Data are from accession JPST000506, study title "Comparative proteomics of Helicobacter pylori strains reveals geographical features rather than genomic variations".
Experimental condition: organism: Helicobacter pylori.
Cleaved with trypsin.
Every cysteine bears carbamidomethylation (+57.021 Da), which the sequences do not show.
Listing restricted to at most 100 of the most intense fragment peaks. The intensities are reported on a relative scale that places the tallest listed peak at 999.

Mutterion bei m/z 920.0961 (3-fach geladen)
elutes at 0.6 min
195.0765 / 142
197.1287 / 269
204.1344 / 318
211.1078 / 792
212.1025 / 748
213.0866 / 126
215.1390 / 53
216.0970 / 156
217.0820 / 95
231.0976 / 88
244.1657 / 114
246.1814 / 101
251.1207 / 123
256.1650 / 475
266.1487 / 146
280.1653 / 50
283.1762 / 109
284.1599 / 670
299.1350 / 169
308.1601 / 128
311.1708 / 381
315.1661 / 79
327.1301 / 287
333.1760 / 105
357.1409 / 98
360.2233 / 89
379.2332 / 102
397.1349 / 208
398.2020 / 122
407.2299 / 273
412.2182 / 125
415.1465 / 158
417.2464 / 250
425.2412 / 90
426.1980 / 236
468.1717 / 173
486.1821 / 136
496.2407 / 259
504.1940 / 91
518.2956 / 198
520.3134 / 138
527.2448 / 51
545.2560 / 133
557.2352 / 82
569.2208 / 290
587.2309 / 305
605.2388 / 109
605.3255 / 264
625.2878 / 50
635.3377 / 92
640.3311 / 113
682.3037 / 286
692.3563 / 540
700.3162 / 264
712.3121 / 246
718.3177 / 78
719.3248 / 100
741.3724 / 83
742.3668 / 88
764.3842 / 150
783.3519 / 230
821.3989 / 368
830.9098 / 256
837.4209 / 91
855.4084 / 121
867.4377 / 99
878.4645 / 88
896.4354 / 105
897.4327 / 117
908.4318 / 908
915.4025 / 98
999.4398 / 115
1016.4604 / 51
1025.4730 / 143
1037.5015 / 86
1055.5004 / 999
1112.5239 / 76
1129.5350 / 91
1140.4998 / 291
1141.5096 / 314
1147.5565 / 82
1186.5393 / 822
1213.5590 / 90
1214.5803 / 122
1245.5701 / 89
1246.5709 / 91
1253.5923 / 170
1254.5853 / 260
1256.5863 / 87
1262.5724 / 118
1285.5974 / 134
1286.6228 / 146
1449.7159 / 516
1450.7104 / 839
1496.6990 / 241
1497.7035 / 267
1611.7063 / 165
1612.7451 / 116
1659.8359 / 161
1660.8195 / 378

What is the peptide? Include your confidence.
ETDSATINTTIDPNVMFSESSTGNVK
Estimated probability: 0.99

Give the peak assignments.
- y2, 246.18
- y3, 360.22
- y4, 417.25
- y5, 518.30
- y6, 605.33
- y7, 692.36
- y8, 821.40
- y9, 908.43
- y10, 1055.50
- y11, 1186.54
- y12, 1285.60
- y14, 1496.70
- b2, 231.10
- b5, 504.19
- b6, 605.24
- b7, 718.32
- b11, 1147.56
- b12, 1262.57
- y10-H2O, 1037.50
- b2-H2O, 213.09
- b4-H2O, 415.15
- b5-H2O, 486.18
- b6-H2O, 587.23
- b9-H2O, 915.40
- b10-H2O, 1016.46
- b11-H2O, 1129.54
- internal PNV, 311.17
- internal DPN, 327.13
- internal DPNV, 426.20
- y14 13C, 1497.70

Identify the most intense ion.
The ion y10 gives the peak at m/z 1055.5004; it corresponds to the last 10 residues (FSESSTGNVK), charge 1+.